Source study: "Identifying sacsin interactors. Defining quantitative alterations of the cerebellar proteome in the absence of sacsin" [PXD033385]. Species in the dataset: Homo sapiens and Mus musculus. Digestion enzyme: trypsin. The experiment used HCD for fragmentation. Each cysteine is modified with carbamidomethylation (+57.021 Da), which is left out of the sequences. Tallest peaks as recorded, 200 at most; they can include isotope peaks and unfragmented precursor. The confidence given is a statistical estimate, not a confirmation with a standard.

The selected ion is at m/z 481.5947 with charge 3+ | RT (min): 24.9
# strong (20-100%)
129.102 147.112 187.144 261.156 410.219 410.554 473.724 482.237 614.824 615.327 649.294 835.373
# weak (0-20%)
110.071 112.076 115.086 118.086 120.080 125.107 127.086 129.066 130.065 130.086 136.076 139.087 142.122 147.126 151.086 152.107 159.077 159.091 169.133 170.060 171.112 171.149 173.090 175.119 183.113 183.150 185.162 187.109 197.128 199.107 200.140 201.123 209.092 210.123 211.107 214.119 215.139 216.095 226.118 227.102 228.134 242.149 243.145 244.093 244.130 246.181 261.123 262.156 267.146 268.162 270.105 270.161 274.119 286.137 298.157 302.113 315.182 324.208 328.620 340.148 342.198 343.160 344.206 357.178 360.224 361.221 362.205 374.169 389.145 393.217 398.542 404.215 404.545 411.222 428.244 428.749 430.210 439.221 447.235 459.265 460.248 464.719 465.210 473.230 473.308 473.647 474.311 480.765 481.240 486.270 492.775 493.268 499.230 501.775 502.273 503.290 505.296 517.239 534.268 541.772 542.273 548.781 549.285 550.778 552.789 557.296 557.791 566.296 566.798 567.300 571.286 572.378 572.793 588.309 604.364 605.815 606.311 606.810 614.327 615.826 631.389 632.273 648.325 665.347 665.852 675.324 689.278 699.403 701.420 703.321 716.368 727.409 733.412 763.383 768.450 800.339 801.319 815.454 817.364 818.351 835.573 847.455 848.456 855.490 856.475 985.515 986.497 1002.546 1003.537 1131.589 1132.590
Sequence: LTPEFSHRLTNK
P(correct): 99%
Close rivals: none in contention
Elemental formula: C64H103N19O19; Calculated monoisotopic mass: 1441.7678 Da; Precursor error: -3.8 ppm; Backbone bonds with an ion: 10 of 11; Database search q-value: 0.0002; Protein: Glutathione S-transferase LANCL1 (Lancl1, O89112); Species: Mus musculus
Explained peaks:
* 110.07 = imm(H)
* 120.08 = imm(F)
* 129.10 = y(1)-H2O
* 130.09 = y(1)-NH3
* 147.11 = y(1)
* 173.09 = y(3)-NH3++
* 187.14 = a(2)
* 197.13 = b(2)-H2O
* 215.14 = b(2)
* 243.15 = y(2)-H2O
* 244.13 = y(2)-NH3
* 261.16 = y(2)
* 262.16 = y(2) 13C
* 362.21 = y(3)
* 374.17 = int PEF
* 410.22 = y(10)+++
* 410.55 = y(10)+++ 13C
* 428.24 = y(7)++
* 428.75 = y(7)++ 13C
* 492.78 = y(8)-H2O++
* 493.27 = y(8)-NH3++
* 501.78 = y(8)++
* 502.27 = y(8)++ 13C
* 557.30 = y(9)-H2O++
* 557.79 = y(9)-NH3++
* 566.30 = y(9)++
* 566.80 = y(9)++ 13C
* 567.30 = y(9)++ 13C2
* 588.31 = b(5)
* 605.82 = y(10)-H2O++
* 606.31 = y(10)-NH3++
* 606.81 = y(10)-NH3++ 13C
* 614.82 = y(10)++
* 615.33 = y(10)++ 13C
* 615.83 = y(10)++ 13C2
* 631.39 = y(5)
* 665.35 = y(11)++
* 665.85 = y(11)++ 13C
* 675.32 = b(6)
* 768.45 = y(6)
* 855.49 = y(7)
* 985.52 = y(8)-NH3
* 1002.55 = y(8)
* 1131.59 = y(9)
* 1132.59 = y(9) 13C